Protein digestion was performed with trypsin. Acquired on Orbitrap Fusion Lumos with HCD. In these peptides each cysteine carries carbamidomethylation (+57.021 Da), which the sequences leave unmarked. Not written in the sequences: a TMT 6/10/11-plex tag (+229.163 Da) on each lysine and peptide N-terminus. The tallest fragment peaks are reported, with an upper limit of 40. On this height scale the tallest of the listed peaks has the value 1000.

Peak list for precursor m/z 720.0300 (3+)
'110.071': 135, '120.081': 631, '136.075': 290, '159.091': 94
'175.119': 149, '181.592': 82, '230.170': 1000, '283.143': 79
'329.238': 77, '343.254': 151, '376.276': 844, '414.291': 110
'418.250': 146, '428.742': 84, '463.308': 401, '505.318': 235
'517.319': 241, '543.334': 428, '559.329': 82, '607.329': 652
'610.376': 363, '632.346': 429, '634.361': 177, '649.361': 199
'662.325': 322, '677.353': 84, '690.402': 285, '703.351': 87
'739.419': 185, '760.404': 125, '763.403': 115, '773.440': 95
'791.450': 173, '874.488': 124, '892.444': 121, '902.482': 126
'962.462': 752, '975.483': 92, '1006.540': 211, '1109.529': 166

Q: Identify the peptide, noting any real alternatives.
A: STVDQSDFFYEFSK
Reliability: 0.99

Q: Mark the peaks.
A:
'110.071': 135 none, '120.081': 631 imm(F), '136.075': 290 imm(Y), '159.091': 94 none
'175.119': 149 none, '181.592': 82 none, '230.170': 1000 intact tag, '283.143': 79 none
'329.238': 77 none, '343.254': 151 none, '376.276': 844 y1, '414.291': 110 none
'418.250': 146 b2, '428.742': 84 none, '463.308': 401 y2, '505.318': 235 none
'517.319': 241 b3, '543.334': 428 none, '559.329': 82 none, '607.329': 652 none
'610.376': 363 y3, '632.346': 429 b4, '634.361': 177 none, '649.361': 199 none
'662.325': 322 none, '677.353': 84 none, '690.402': 285 none, '703.351': 87 none
'739.419': 185 y4, '760.404': 125 b5, '763.403': 115 none, '773.440': 95 none
'791.450': 173 none, '874.488': 124 none, '892.444': 121 none, '902.482': 126 y5
'962.462': 752 b7, '975.483': 92 none, '1006.540': 211 none, '1109.529': 166 b8
Looks chimeric with: IAEFTTNLM(+15.99)EEEEK [z=3] - 414.291 b2 | 505.318 y2 | 543.334 b3 | 634.361 y3 | 690.402 b4 | 763.403 y4 | 791.450 b5 | 892.444 y5 | 1006.540 b7